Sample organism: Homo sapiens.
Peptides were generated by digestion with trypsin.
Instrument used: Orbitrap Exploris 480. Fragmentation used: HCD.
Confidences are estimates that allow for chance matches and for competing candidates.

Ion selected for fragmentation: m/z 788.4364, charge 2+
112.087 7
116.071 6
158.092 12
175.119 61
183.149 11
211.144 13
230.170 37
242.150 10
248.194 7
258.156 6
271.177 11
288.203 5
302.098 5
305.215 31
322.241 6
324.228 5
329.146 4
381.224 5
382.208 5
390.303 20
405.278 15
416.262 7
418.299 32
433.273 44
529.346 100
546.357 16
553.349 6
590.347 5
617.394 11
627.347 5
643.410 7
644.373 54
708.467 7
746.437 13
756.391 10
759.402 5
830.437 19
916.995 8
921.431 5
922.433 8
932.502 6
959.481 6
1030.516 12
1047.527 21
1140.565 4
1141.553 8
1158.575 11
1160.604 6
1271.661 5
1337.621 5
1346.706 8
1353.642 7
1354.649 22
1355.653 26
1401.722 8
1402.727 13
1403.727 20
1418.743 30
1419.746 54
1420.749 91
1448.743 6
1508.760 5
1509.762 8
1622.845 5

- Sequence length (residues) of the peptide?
  The peptide is 11 residues long.

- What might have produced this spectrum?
  [TMTpro]-LQAEADDLQIR
Conf.: confident

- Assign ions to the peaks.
  y4: 529.346
y1: 175.119
y5: 644.373
b1: 418.299
whole tag: 305.215
b7: 1047.527
a1: 390.303
y7: 830.437
b2: 546.357
b4: 746.437
y9: 1030.516
y1-NH3: 158.092
y10: 1158.575
y2-NH3: 271.177
b3: 617.394
int LQ: 242.150
y10-NH3: 1141.553
immonium R-NH3: 112.087
y3: 416.262
y8: 959.481
b8: 1160.604
b6: 932.502
y2: 288.203
y6: 759.402
int ADD: 302.098
y5-NH3: 627.347
int QAE: 329.146
y10-H2O: 1140.565

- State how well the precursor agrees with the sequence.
  Calculated m/z: 788.4367; error: -0.4 ppm.

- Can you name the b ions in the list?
  b1, b2, b3, b4, b6, b7 and b8.